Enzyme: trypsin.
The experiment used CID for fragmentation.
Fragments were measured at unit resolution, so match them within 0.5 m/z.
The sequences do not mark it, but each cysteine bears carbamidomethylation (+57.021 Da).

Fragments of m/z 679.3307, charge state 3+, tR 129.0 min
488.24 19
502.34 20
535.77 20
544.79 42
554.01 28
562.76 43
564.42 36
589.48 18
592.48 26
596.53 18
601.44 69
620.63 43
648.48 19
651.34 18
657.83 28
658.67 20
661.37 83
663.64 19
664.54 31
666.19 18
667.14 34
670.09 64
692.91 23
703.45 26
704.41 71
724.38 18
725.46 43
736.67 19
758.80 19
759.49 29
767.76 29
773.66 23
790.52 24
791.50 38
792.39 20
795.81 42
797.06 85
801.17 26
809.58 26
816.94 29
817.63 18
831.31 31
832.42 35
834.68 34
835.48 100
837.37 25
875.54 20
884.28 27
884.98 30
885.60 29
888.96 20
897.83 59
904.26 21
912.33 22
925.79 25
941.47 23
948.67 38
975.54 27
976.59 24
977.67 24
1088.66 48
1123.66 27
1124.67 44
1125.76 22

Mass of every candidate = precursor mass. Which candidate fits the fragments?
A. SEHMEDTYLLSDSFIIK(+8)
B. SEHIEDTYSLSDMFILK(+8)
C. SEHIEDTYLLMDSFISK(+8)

C

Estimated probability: 99%
Fragment assignments: y4 502.34; y5 +S 589.48; y6 +D 704.41; y7 +M 835.48; y8 +L 948.67; y11 2+ +TYL 663.64; b5 596.53; b8 +DTY 975.54; b8 2+ 488.24; b9 +L 1088.66; b9 2+ 544.79; b10 2+ +L 601.44; b11 2+ +M 667.14; b12 2+ +D 724.38; b15 2+ +SFI 897.83; b16 2+ +S 941.47